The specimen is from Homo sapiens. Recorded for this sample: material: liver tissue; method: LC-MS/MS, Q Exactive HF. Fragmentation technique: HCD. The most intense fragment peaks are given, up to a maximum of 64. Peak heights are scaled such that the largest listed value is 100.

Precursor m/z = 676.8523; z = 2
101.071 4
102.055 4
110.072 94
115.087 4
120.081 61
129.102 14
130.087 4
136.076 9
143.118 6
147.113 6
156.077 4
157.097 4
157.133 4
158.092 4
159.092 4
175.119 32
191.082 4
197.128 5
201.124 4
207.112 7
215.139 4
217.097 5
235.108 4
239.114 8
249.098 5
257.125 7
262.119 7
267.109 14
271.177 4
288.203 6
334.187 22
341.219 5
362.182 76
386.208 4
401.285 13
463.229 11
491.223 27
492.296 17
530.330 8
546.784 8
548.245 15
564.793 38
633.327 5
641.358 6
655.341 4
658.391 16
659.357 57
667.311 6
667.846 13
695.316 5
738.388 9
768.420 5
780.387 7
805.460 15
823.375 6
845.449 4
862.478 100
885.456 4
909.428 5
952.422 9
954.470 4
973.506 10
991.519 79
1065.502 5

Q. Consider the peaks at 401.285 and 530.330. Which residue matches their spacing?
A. A gap of 129.045 fits glutamate (E), residue mass 129.043.

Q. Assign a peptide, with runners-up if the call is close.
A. [Gln->pyro-Glu]-QIHEGFQELLR - 0.99

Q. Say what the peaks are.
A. 175.119 y1 +R, 288.203 y2 +L, 401.285 y3 +L, 530.330 y4 +E, 658.391 y5 +Q, 805.460 y6 +F, 862.478 y7 +G, 991.519 y8 +E, 564.793 y9^2 +H, 362.182 b3 +[Gln->pyro-Glu]-QIH, 491.223 b4 +E, 548.245 b5 +G, 695.316 b6 +F, 823.375 b7 +Q, 952.422 b8 +E, 1065.502 b9 +L, 158.092 y1-NH3, 271.177 y2-NH3, 641.358 y5-NH3, 845.449 y7-NH3, 973.506 y8-H2O, 207.112 b2-H2O, 197.128 a2, 334.187 a3, 463.229 a4, 667.846 precursor-H2O^2, 239.114 internal HE-CO, 249.098 internal HE-H2O, 267.109 internal HE, 101.071 Imm-Q, 102.055 Imm-E, 110.072 Imm-H, 120.081 Imm-F

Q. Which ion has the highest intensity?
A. m/z 862.478, ion y7, the last 7 residues (GFQELLR), charge 1+.